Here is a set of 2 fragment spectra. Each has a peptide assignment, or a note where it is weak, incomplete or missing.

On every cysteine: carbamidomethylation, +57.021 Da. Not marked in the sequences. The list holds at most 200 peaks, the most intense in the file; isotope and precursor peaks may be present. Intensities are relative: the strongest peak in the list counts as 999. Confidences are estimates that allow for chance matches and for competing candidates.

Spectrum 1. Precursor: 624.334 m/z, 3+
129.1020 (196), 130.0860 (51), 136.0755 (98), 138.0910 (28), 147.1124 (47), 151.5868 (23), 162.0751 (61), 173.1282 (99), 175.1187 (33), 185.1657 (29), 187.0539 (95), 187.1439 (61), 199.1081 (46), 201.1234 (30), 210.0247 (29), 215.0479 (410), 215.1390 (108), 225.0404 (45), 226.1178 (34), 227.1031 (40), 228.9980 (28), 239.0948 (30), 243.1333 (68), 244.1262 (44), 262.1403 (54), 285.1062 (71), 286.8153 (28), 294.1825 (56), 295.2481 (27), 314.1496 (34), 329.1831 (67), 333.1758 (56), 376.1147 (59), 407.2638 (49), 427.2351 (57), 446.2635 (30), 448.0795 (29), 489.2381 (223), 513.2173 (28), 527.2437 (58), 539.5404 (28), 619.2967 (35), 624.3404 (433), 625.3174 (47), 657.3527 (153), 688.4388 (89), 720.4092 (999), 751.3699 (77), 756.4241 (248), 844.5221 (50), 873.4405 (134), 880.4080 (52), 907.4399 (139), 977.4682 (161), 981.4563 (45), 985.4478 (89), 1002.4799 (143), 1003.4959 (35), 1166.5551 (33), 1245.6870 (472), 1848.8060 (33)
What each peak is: {"756.4241": "b7", "129.1020": "y1-H2O", "657.3527": "b6", "1002.4799": "y9", "873.4405": "y8", "985.4478": "y9-NH3", "329.1831": "b6^2+", "333.1758": "y3", "262.1403": "y2", "130.0860": "y1-NH3", "147.1124": "y1", "244.1262": "y2-H2O", "446.2635": "y4"}
Top candidate: TGKEIQVIENNQALADK
Confidence: very high
Competing matches: none
Modifications: none | Intensity explained: 21% | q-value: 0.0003

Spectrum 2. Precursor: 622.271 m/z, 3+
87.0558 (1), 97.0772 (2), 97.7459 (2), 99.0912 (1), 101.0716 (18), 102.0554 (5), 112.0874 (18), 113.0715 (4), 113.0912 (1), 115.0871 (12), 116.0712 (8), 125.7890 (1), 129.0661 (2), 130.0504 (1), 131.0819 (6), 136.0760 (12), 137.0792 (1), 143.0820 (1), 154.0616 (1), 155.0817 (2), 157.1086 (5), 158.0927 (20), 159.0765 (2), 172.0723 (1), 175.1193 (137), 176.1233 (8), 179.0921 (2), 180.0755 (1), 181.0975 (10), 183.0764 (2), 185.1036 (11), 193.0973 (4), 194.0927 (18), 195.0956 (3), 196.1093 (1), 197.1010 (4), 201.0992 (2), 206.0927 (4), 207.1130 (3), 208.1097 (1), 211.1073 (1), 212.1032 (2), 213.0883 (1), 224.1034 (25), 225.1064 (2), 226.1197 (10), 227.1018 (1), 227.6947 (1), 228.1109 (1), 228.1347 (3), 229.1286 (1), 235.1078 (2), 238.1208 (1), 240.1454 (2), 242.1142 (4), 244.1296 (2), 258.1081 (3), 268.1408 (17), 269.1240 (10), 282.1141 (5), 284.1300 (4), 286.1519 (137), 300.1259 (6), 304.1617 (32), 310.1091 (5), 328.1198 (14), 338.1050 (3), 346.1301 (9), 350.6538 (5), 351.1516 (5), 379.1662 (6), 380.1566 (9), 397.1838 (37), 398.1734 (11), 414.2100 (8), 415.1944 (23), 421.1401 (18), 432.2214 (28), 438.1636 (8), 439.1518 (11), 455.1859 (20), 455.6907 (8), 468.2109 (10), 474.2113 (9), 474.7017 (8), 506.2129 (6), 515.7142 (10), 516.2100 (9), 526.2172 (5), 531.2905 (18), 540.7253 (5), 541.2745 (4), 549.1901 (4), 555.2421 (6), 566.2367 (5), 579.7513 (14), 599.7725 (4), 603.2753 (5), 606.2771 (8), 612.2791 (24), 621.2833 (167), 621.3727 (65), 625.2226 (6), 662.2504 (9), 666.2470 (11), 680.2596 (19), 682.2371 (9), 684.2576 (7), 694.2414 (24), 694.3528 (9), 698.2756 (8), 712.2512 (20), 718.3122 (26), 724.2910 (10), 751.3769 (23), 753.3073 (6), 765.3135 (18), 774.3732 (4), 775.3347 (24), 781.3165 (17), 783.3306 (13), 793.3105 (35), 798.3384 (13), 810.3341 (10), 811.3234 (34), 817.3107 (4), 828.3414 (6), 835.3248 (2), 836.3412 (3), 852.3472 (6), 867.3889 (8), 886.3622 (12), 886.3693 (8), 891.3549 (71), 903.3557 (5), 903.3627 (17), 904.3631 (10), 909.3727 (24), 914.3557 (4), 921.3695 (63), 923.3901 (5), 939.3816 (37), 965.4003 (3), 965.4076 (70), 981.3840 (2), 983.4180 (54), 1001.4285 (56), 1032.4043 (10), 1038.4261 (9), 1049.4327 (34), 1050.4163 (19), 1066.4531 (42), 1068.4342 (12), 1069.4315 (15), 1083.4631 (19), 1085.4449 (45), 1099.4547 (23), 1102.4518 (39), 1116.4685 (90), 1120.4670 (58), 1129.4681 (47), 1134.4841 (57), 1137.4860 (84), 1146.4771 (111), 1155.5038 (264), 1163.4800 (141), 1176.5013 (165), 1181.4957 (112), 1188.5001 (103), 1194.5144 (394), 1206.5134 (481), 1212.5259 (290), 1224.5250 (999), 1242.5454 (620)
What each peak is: {"1155.5038": "b13-H2O", "175.1193": "y1", "286.1519": "y2-H2O", "965.4076": "y8", "1085.4449": "b12-NH3", "1102.4518": "b12", "304.1617": "y2", "158.0927": "y1-NH3", "101.0716": "Imm-Q", "112.0874": "Imm-R-NH3", "474.2113": "y8-H2O^2+", "176.1233": "y1 13C", "474.7017": "y8-NH3^2+", "157.1086": "y1-H2O", "102.0554": "Imm-E", "155.0817": "a2", "183.0764": "b2", "113.0912": "Imm-R-NH3 13C"}
Top candidate: (pyro)-QAITAAGSGCMAALDCER
Confidence: low
Competing matches: none

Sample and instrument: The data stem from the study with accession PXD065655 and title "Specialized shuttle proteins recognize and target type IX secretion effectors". The sample originates from Flavobacterium johnsoniae. Sample conditions: strain: CJ1827 (streptomycin-resistant derivative of ATCC 17061); material: cell lysate; medium: Casitone Yeast Extract (CYE); extract: anti-GFP co-immunoprecipitation after DSSO cross-linking. The proteins were cleaved with trypsin. The spectra were recorded on Q Exactive Plus. Fragment m/z values are singly charged equivalents where a charge could be assigned, and as recorded otherwise.